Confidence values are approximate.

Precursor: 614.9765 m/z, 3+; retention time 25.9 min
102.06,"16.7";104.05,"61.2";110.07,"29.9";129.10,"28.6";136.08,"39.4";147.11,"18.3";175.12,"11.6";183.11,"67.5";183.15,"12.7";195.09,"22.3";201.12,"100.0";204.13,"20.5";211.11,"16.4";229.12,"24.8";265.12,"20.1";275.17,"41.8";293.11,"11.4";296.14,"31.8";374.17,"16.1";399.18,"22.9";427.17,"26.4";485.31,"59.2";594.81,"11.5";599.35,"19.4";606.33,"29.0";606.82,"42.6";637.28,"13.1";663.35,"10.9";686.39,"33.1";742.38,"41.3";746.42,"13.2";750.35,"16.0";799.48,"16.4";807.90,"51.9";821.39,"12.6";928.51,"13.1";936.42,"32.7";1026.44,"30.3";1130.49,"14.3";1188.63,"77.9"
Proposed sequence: EVMTGHPYELSNPIAGK
Certainty: secure
Mods: none; Elemental formula: C81H127N21O26S; Intensity explained: 72%; Protein's organism: Cellulophaga lytica
Peak identities: a1 at 102.06 | M immonium at 104.05 | H immonium at 110.07 | y1-H2O at 129.10 | Y immonium at 136.08 | y1 at 147.11 | internal-GH at 195.09 | a2 at 201.12 | y2 at 204.13 | b2-H2O at 211.11 | b2 at 229.12 | internal-YE-CO at 265.12 | y3 at 275.17 | internal-YE at 293.11 | internal-TGH at 296.14 | internal-MTGH at 427.17 | y5 at 485.31 | y11²⁺ at 594.81 | y6 at 599.35 | b6-H2O at 637.28 | y12²⁺ at 663.35 | y14²⁺ at 742.38 | y8 at 799.48 | y15²⁺ at 807.90 | y9 at 928.51 | b9-H2O at 1026.44 | y11 at 1188.63

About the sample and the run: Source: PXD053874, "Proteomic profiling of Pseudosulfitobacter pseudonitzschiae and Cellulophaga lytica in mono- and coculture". Species listed for the study: Cellulophaga lytica and Pseudosulfitobacter pseudonitzschiae. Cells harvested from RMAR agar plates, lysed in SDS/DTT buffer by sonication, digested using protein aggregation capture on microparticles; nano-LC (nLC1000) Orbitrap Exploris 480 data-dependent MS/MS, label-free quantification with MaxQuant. Peptides were produced with trypsin as the protease. MS/MS on Orbitrap Exploris 480, fragmentation by HCD.